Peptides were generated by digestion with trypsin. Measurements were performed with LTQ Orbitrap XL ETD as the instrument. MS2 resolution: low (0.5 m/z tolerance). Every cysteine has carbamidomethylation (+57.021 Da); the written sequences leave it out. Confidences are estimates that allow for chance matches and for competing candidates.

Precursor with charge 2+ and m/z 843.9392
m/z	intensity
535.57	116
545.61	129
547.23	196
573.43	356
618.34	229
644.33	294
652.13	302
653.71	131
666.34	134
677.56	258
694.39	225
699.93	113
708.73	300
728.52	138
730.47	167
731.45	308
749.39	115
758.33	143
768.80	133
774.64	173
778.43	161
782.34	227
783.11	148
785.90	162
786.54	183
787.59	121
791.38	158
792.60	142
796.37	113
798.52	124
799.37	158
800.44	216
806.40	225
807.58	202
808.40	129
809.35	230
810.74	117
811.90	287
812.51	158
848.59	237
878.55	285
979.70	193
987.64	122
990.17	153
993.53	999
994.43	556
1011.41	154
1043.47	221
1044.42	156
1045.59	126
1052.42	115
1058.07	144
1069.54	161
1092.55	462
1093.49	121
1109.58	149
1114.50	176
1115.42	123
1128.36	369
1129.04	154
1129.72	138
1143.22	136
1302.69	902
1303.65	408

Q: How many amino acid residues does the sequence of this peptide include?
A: It contains 16 residues.

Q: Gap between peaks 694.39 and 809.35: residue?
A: Gap: 114.96 | Match: aspartate (D) | Residue mass: 115.03

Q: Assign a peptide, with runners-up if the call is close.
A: GNVNPLVDFLADDAVK - very high

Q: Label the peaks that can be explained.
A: [(547.23, "y5"), (618.34, "y6"), (652.13, "y12(2+)"), (666.34, "a7"), (694.39, "b7"), (708.73, "y13(2+)"), (731.45, "y7"), (791.38, "b8-H2O"), (809.35, "b8"), (878.55, "y8"), (993.53, "y9"), (994.43, "y9 13C"), (1069.54, "b10"), (1092.55, "y10"), (1093.49, "y10 13C"), (1302.69, "y12"), (1303.65, "y12 13C")]